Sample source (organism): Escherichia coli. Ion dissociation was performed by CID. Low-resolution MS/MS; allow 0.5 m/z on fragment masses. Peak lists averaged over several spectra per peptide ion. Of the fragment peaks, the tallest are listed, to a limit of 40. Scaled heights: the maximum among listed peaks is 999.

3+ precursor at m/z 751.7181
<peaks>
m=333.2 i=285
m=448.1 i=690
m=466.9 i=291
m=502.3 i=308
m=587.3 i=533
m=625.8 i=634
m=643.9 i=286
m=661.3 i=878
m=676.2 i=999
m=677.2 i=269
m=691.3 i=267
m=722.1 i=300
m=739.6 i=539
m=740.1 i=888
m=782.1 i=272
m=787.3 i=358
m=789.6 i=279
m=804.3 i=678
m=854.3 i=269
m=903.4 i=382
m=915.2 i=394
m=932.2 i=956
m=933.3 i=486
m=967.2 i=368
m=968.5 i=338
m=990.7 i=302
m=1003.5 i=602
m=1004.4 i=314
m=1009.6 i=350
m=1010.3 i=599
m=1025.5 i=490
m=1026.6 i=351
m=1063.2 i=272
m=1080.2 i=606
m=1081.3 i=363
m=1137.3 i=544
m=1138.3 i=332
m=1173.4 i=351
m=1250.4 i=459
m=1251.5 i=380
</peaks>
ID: FSYASALNLLGLAQQDLDEGK
Confidence: secure
PTMs: none
Molecular formula: C100H157N25O34
Calculated monoisotopic mass: 2252.1325 Da
Matched intensity: 79%
Bonds covered: 13 of 20
Source protein: Putative carbamoyltransferase YgeW (ygeW, Q46803)
Protein's organism: Escherichia coli
Residues the ladder does not order: F1-S2, Y3-L7, D16-L17, G20-K21
Identified fragments: y3+ = 333.2 | y4+ = 448.1 | y6+ = 676.2 | y7+ = 804.3 | y8+ = 932.2 | y8++ = 466.9 | y9+ = 1003.5 | y11+ = 1173.4 | y11++ = 587.3 | y12++ = 643.9 | y19++ = 1010.3 | b7+ = 740.1 | b8+ = 854.3 | b9+ = 967.2 | b10+ = 1080.2 | b11+ = 1137.3 | b12+ = 1250.4 | b12++ = 625.8 | b13++ = 661.3 | b15++ = 789.6 | b17++ = 903.4 | b19++ = 1025.5 | y13-H2O++ = 691.3 | y6+ isotope = 677.2 | y8+ isotope = 933.3 | y9+ isotope = 1004.4 | b10+ isotope = 1081.3 | b11+ isotope = 1138.3 | b12+ isotope = 1251.5